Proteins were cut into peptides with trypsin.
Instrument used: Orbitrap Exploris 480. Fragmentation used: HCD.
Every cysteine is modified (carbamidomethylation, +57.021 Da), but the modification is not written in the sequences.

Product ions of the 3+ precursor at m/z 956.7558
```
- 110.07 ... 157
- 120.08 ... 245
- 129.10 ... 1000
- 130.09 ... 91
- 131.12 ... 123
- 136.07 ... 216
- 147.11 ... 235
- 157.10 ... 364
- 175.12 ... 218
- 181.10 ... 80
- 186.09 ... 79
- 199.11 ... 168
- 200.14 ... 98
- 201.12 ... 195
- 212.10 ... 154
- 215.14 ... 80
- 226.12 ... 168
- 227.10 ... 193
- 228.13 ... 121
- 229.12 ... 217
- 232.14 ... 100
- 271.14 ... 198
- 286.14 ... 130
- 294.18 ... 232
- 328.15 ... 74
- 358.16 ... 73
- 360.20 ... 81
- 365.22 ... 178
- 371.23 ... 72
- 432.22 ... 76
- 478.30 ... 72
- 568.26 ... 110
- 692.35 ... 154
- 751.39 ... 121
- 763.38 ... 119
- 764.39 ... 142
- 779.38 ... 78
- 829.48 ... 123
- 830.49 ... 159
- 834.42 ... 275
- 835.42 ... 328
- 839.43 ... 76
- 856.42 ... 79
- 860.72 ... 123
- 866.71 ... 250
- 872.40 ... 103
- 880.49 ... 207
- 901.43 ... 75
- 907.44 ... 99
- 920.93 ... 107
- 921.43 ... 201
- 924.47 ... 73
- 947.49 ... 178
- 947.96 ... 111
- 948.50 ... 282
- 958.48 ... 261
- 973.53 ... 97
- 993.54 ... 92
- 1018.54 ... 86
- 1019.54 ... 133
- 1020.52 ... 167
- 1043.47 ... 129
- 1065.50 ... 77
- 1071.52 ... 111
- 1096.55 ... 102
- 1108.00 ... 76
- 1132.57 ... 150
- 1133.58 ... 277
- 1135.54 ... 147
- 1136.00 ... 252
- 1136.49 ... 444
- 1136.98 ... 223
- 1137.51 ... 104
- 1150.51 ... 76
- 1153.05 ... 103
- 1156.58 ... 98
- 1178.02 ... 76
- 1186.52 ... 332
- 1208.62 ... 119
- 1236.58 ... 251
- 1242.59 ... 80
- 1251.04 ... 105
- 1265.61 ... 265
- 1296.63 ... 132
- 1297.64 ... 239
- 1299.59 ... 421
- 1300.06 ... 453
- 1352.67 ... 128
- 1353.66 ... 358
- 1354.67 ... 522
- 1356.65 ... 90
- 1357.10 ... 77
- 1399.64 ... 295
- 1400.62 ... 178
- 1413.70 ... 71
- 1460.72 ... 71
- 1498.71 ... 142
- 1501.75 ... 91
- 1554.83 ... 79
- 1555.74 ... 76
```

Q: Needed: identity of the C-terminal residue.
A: Lysine, written K.

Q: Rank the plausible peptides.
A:
1. GVNPETGEEDERPSCDSEPFSALAFK - almost certain, 99%

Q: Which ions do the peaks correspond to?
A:
129.10  a2
1136.49  y20^2+i
1299.59  y23^2
157.10  b2
1186.52  y21^2
1136.00  y20^2
866.71  y23^3
120.08  Imm-F
147.11  y1
294.18  y2
880.49  y8
921.43  y16^2+i
271.14  b3
365.22  y3
920.93  y16^2
1251.04  y22^2
1096.55  y10
130.09  y1-17
856.42  y15^2
1178.02  y21-17^2
1555.74  y14
328.15  int PET
478.30  y4
Probably mixed in: VEESLGYNAIAAGFQGQR (2+, m/z 955.47): y1 175.12, b2 229.12, y3 360.20, y6 692.35, y7 763.38, y8 834.42, y10 1018.54, y13 1352.67